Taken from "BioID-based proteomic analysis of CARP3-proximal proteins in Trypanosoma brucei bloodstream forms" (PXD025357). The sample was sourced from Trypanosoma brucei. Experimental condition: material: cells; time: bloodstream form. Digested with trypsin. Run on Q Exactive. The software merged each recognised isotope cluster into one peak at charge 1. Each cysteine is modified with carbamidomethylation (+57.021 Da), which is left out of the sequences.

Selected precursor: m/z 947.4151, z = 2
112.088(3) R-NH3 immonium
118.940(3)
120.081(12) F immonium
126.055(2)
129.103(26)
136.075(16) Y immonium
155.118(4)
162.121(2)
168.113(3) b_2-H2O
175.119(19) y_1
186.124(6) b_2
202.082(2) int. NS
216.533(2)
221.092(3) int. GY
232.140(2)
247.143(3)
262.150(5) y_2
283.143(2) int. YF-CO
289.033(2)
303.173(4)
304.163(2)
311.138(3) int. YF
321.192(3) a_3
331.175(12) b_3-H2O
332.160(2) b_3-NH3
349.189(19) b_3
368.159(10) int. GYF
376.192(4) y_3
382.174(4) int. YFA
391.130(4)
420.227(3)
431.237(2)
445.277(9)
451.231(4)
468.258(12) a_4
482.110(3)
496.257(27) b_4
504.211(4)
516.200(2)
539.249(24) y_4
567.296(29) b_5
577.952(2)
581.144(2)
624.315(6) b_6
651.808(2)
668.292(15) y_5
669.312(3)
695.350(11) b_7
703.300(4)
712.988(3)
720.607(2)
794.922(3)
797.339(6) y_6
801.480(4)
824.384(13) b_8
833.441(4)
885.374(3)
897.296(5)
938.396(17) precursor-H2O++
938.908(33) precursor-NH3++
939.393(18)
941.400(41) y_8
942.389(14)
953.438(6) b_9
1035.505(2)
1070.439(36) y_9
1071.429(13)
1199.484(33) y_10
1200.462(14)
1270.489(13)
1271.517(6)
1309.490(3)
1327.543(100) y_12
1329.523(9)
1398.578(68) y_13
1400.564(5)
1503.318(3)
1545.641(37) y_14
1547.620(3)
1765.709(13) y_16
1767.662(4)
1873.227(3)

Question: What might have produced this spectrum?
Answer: KGYFAGAEEGSEEYNSR, confident

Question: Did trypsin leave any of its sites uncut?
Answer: Missed sites: 1, after K1.

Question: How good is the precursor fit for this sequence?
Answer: From the calculated m/z, 947.4161, an error of -1.1 ppm follows.

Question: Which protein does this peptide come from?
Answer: STI1 domain-containing protein (Tb06.4F7.320, Q585Z8), residues 102 to 118.

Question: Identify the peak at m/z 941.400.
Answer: Identity of m/z 941.400: y_8 - the last 8 residues (GSEEYNSR), charge 1+.